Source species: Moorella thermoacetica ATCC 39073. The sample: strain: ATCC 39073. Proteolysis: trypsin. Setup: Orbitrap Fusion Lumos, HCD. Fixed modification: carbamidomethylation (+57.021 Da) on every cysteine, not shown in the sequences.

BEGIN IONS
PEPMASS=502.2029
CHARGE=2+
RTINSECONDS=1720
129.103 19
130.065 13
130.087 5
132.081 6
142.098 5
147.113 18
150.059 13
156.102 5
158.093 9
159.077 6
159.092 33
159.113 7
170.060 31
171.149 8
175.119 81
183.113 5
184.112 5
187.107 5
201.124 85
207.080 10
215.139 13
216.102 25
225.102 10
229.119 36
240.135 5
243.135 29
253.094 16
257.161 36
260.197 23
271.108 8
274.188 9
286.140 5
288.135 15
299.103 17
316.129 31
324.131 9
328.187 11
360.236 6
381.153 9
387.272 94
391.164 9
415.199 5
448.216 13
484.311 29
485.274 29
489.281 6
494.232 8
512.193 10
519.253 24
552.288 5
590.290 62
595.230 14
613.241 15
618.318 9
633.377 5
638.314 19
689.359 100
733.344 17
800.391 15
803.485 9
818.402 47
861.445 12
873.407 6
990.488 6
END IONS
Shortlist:
1) DHAGMTPSGM (90%)
Modified residues: none; Molecular formula: C39H62N12O15S2; Calculated mass: 1002.3899 Da; Intensity explained: 9%; Bond coverage: 7 of 9; Observed mass: 1002.391 Da; Stretches of unproven order: D1-H2, P7-S8
Peak assignments: y(1) +M = 150.059, y(2) +G = 207.080, y(4) +PS = 391.164, b(2) +DH = 253.094, b(3) +A = 324.131, b(4) +G = 381.153, b(5) +M = 512.193, b(6) +T = 613.241, b(6)-H2O = 595.230, a(2) = 225.102